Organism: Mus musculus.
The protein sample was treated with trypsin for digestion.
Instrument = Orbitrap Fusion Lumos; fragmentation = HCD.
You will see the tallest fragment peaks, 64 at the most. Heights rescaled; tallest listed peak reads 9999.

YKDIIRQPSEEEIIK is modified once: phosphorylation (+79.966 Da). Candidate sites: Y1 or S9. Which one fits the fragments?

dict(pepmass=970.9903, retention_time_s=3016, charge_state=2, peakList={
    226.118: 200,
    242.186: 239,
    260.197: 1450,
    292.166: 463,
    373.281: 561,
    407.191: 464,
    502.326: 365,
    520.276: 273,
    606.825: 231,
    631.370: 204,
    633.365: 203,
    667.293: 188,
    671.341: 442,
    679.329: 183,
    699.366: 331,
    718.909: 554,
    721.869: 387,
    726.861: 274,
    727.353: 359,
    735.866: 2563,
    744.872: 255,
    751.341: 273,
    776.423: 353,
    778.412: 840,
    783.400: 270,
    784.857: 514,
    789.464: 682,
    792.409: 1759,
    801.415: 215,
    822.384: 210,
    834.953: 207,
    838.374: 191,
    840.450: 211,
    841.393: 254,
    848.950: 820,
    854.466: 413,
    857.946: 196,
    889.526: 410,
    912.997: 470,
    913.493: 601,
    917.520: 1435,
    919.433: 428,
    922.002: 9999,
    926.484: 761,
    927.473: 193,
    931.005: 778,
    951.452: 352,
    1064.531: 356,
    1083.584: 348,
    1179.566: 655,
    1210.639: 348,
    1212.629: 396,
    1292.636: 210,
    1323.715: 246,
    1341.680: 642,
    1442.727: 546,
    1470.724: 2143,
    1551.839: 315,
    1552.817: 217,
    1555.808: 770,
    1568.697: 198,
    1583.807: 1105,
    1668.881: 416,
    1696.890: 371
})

The ion evidence from b3 at 407.191, b6 at 789.464 and b7 at 917.520 matches a modified S9 and not a modification on Y1. Assigned site S9: YKDIIRQPS[Phospho]EEEIIK.

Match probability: 0.99
Annotated peaks:
226.118 → int QP
242.186 → y2-H2O
260.197 → y2
292.166 → b2
373.281 → y3
407.191 → b3
502.326 → y4
520.276 → b4
606.825 → b10-H3PO4++
631.370 → y5
633.365 → b5
671.341 → b11-H3PO4++
718.909 → y12-H3PO4++
735.866 → b12-H3PO4++
776.423 → y13-H3PO4++
784.857 → b12++
789.464 → b6
792.409 → b13-H3PO4++
841.393 → b13++
848.950 → b14-H3PO4++
889.526 → a7
917.520 → b7
922.002 → prec-H3PO4++
926.484 → y8-H3PO4
1083.584 → b9-H3PO4
1210.639 → y10-H3PO4
1212.629 → b10-H3PO4
1323.715 → y11-H3PO4
1341.680 → b11-H3PO4
1470.724 → b12-H3PO4
1551.839 → y13-H3PO4
1568.697 → b12
1583.807 → b13-H3PO4
1696.890 → b14-H3PO4